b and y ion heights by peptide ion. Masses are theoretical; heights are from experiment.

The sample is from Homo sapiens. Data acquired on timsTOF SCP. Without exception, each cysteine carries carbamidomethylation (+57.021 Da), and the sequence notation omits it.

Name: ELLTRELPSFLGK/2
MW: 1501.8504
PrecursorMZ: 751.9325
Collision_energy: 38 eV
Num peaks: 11
317.218 814 y3
356.218 655 b3
464.287 672 y4
613.367 798 b5
648.372 739 y6
742.409 705 b6
761.456 487 y7
855.493 311 b7
1039.578 579 b9
1046.599 856 y9
1299.731 999 b11

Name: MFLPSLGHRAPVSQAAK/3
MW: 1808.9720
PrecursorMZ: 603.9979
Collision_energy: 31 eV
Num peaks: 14
279.116 999 b2
392.200 251 b3
504.278 401 y5
617.854 572 y12^2+
661.370 753 y13^2+
689.369 48 b6
700.399 475 y7
709.897 801 y14^2+
766.439 417 y15^2+
771.436 128 y8
832.440 411 b16^2+
839.973 353 y16^2+
883.449 411 b8
1234.702 139 y12

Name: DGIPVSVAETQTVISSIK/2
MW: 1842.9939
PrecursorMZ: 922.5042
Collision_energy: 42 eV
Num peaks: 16
286.140 999 b3
347.229 447 y3
383.193 417 b4
434.261 411 y4
482.261 646 b5
547.345 576 y5
569.293 241 b6
646.413 129 y6
668.361 306 b7
739.398 206 b8
747.461 253 y7
868.441 294 b9
875.520 405 y8
1105.610 200 y10
1176.647 341 y11
1275.715 235 y12

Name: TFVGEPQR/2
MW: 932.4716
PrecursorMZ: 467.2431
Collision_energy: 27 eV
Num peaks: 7
249.123 277 b2
348.192 538 b3
400.230 554 y3
529.273 333 y4
586.294 377 y5
685.363 999 y6
832.431 269 y7

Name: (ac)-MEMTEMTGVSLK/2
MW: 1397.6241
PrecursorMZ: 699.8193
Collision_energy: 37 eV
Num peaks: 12
303.101 406 b2
347.229 588 y3
446.297 479 y4
503.319 463 y5
535.189 385 b4
604.366 442 y6
664.232 999 b5
735.407 224 y7
864.450 291 y8
896.320 47 b7
965.497 291 y9
1096.538 213 y10

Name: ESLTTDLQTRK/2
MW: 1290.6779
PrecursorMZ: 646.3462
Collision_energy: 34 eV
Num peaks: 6
303.214 635 y2
532.261 649 b5
645.404 190 y5
760.431 999 y6
861.479 481 y7
962.527 241 y8

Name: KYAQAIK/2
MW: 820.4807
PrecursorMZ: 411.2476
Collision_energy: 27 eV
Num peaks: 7
260.197 154 y2
292.166 56 b2
363.203 110 b3
530.330 65 y5
562.298 999 b5
675.382 266 b6
693.393 239 y6

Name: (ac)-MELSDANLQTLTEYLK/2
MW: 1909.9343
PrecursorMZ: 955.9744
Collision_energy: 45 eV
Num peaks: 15
260.197 496 y2
303.101 714 b2
416.185 999 b3
423.260 707 y3
503.217 695 b4
552.303 335 y4
618.244 472 b5
653.350 546 y5
689.281 335 b6
867.482 410 y7
916.408 453 b8
995.541 124 y8
1108.625 416 y9
1222.668 459 y10
1293.705 502 y11

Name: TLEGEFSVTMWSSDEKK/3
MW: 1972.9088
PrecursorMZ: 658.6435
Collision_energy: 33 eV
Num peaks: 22
275.208 349 y2
404.250 623 y3
505.734 530 y8^2+
519.277 261 y4
530.246 449 b5
556.258 771 y9^2+
605.792 650 y10^2+
606.309 315 y5
649.308 738 y11^2+
693.341 409 y6
722.842 879 y12^2+
764.346 610 b7
787.364 603 y13^2+
815.875 999 y14^2+
863.415 731 b8
879.421 362 y7
880.396 597 y15^2+
936.938 510 y16^2+
1010.461 456 y8
1095.503 510 b10
1111.509 60 y9
1210.577 329 y10